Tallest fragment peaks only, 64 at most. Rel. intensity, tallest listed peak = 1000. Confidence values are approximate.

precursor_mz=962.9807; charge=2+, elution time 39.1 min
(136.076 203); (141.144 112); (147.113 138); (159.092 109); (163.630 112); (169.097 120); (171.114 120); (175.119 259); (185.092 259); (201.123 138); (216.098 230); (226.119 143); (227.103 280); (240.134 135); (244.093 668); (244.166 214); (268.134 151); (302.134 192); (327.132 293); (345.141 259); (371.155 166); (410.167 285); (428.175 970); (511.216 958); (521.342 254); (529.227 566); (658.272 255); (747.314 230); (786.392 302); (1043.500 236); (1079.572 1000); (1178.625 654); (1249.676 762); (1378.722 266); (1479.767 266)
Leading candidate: [+57.0215]-GETTTEAVDAATAEKVFK [0.60]; or GE[+57.0215]TTTEAVDAATAEKVFK [0.10]
Precursor neutral mass: 1923.947 Da
Explained peaks, taking the likeliest candidate: 147.11 y(1), 171.11 int AV, 216.10 a(2), 244.09 b(2), 302.13 int TEA, 327.13 b(3)-H2O, 345.14 b(3), 428.18 b(4)-H2O, 521.34 y(4), 529.23 b(5)-H2O, 658.27 b(6)-H2O, 747.31 b(7), 1079.57 y(10), 1249.68 y(12), 1378.72 y(13), 1479.77 y(14)

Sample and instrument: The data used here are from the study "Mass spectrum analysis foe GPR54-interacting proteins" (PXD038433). The sample analysed here came from Mus musculus. Experimental condition: strain: RAW264.7; material: macrophage cell line whole-cell lysate; time: 20 minutes; extract: anti-Gpr54 immunoprecipitation, on-bead tryptic digest. Peptides were produced with trypsin as the protease. Tandem mass spectra were obtained on Q Exactive by means of HCD fragmentation.